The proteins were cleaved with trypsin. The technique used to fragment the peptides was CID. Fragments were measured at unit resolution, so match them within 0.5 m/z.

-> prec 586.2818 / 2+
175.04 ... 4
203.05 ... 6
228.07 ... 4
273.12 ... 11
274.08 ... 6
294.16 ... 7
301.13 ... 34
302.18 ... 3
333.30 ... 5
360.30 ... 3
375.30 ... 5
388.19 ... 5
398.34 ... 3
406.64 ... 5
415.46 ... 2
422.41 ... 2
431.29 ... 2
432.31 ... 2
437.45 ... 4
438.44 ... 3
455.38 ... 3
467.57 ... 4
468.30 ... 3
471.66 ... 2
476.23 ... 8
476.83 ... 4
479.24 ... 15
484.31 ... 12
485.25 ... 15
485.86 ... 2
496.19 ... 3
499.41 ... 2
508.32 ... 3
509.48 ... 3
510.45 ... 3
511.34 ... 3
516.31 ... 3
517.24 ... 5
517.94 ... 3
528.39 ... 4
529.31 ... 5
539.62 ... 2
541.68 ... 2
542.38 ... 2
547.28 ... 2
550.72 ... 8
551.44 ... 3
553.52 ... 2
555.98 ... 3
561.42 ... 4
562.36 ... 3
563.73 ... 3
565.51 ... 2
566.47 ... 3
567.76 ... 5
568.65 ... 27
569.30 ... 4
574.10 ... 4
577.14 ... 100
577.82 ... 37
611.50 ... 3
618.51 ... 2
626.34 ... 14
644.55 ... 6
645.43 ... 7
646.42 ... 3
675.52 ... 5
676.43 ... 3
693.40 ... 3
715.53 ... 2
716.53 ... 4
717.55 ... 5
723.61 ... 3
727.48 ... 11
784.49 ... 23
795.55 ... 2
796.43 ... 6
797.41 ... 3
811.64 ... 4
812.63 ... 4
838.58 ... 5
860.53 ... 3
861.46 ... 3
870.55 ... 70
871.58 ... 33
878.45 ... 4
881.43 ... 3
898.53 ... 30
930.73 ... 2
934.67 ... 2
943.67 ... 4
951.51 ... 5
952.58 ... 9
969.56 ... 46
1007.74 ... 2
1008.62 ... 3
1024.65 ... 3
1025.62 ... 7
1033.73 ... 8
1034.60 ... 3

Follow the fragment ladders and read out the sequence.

For precursor m/z 586.2818 and charge 2+: neutral mass 1170.549 Da.

y series, read from the C-terminus, starting from water plus a proton (19.018):
y2 294.16: +275.14 = a gap that may be C(+57.02) + D, or F + K/Q, or K/Q + M(+15.99) (this step gives no order)
y3 422.41: +128.25 = K/Q
y4 479.24: +56.83 = G
y5 626.34: +147.10 = F
y6 727.48: +101.14 = T
y7 784.49: +57.01 = G
y8 898.53: +114.04 = N
y9 969.56: +71.03 = A
MH+ - last y ion: 202.00 = a gap that may be A + M, or D + S, or T + T (this step gives no order)

b ions read from the N-terminal end; the starting point is a proton (1.007):
b? 388.19: +387.18 = residues left unassigned
b? 693.40: +305.21 = residues left unassigned
b? 878.45: +185.05 = a gap that may be A + N, or G + K/Q (this step gives no order)
b? 1025.62: +147.17 = F
Mass difference, last b ion to MH+ minus H2O: 127.93 = K/Q

What the steps support is [202.00 Da]ANGTFG(K/Q)F(K/Q); they leave the rest open.

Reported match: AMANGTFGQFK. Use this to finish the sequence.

Gap 202.00 -> AM (202.078)
The whole peptide comes to 1170.549 Da, against 1170.549 measured.

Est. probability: 0.99
Matched peaks: y2 294.16 | a4 360.30 | b4 388.19 | y3 422.41 | y9-18(2+) 476.23 | y4 479.24 | y9(2+) 485.25 | b6-18 528.39 | b6-17 529.31 | y10(2+) 550.72 | precursor-18(2+) 577.14 | y5 626.34 | b7 693.40 | y6 727.48 | y7 784.49 | b9-18 860.53 | b9-17 861.46 | b9 878.45 | y8 898.53 | y9-18 951.51 | y9-17 952.58 | y9 969.56 | b10 1025.62